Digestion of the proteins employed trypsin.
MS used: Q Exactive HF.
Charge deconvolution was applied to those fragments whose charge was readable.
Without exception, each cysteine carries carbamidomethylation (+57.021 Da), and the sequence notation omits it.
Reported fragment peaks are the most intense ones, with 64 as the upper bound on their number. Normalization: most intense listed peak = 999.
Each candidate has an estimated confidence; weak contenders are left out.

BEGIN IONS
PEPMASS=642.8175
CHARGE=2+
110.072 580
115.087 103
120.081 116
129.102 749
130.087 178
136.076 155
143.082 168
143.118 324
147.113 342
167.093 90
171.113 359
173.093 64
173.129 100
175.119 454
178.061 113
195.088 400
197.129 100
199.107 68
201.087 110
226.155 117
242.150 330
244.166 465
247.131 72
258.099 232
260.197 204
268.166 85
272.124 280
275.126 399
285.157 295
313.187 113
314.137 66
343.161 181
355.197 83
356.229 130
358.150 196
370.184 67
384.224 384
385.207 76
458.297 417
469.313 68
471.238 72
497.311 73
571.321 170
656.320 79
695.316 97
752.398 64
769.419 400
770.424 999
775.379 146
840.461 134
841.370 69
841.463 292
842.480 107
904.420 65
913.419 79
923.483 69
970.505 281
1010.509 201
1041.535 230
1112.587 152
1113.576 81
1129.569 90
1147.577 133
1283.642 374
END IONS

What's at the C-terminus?
The residue is lysine (K).

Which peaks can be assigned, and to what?
110.072 imm H
120.081 imm F
129.102 y1-H2O
130.087 y1-NH3
147.113 y1
226.155 y2-H2O
244.166 y2
247.131 a2
275.126 b2
355.197 y3-NH3
695.316 b5
913.419 b7
923.483 y7
1010.509 y8
1129.569 y9-H2O
1147.577 y9

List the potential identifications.
  HHSFWFAQPK, 99%

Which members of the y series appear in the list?
y1, y2, y7, y8 and y9.